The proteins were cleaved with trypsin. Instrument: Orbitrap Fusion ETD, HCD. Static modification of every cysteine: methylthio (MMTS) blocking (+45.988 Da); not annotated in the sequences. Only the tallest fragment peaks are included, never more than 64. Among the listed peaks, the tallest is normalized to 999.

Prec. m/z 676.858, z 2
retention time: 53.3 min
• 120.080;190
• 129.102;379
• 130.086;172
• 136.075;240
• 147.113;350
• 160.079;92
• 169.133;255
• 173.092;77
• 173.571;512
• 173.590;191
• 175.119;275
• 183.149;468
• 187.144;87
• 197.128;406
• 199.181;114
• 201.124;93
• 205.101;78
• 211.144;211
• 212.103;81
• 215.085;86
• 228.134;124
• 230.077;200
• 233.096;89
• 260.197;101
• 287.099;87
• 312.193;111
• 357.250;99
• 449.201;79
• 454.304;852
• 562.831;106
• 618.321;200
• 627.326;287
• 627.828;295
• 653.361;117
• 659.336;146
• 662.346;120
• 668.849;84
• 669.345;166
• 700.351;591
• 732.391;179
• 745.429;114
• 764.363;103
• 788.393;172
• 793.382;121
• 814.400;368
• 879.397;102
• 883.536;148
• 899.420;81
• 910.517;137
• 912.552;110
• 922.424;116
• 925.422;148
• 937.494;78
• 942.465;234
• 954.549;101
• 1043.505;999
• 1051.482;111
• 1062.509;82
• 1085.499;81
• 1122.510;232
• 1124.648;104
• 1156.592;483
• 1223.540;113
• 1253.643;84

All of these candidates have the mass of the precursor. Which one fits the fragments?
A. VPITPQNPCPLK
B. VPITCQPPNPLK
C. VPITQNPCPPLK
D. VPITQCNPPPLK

Answer: C

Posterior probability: 0.99
Marked peaks: {"y1-H2O": 129.102, "y1-NH3": 130.086, "y1": 147.113, "a2": 169.133, "internal PI-CO": 183.149, "b2": 197.128, "internal PI": 211.144, "internal NP": 212.103, "y2": 260.197, "internal PIT": 312.193, "y3": 357.250, "y4": 454.304, "y11-H2O++": 618.321, "y11++": 627.326, "y11++ isotope": 627.828, "b6": 653.361, "y6": 700.351, "y7": 814.400, "b8": 899.420, "y8-NH3": 925.422, "y8": 942.465, "y9": 1043.505, "y10": 1156.592, "y11": 1253.643}